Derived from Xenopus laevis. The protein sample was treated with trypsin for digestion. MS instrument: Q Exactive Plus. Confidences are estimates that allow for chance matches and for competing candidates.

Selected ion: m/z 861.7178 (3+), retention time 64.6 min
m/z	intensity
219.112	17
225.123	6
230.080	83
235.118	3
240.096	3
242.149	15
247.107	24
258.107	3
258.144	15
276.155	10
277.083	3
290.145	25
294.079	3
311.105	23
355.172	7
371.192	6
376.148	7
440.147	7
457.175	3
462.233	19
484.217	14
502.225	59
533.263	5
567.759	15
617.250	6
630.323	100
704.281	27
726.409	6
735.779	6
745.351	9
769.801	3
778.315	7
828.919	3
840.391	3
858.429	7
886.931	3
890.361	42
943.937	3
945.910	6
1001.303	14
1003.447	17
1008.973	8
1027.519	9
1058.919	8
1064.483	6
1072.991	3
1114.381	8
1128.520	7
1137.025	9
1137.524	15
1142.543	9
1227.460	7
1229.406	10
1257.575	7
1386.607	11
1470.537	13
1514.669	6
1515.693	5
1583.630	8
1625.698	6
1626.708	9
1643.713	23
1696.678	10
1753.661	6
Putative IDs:
1. YM(ox)EQEDDWDRDLLLDPAWEK (prob. 99%)
Formula: C114H163N27O40S
Precursor error: +1.7 ppm
Explained intensity: 31%
Cleavages seen: 8 of 19
Observed mass: 2582.132 Da
Peak annotations:
219.112	17	none
225.123	6	none
230.080	83	none
235.118	3	none
240.096	3	none
242.149	15	none
247.107	24	b2-CH4SO
258.107	3	none
258.144	15	y2-H2O
276.155	10	y2
277.083	3	none
290.145	25	none
294.079	3	none
311.105	23	b2
355.172	7	none
371.192	6	none
376.148	7	b3-CH4SO
440.147	7	b3
457.175	3	none
462.233	19	y3
484.217	14	PAWE internal
502.225	59	none
533.263	5	none
567.759	15	none
617.250	6	none
630.323	100	y5
704.281	27	none
726.409	6	none
735.779	6	none
745.351	9	y6
769.801	3	none
778.315	7	none
828.919	3	y13 2+
840.391	3	none
858.429	7	y7
886.931	3	none
890.361	42	none
943.937	3	none
945.910	6	none
1001.303	14	none
1003.447	17	none
1008.973	8	none
1027.519	9	none
1058.919	8	none
1064.483	6	none
1072.991	3	none
1114.381	8	none
1128.520	7	none
1137.025	9	y18 2+
1137.524	15	y18 2+ M+1
1142.543	9	none
1227.460	7	none
1229.406	10	none
1257.575	7	none
1386.607	11	none
1470.537	13	none
1514.669	6	none
1515.693	5	none
1583.630	8	none
1625.698	6	none
1626.708	9	none
1643.713	23	none
1696.678	10	none
1753.661	6	none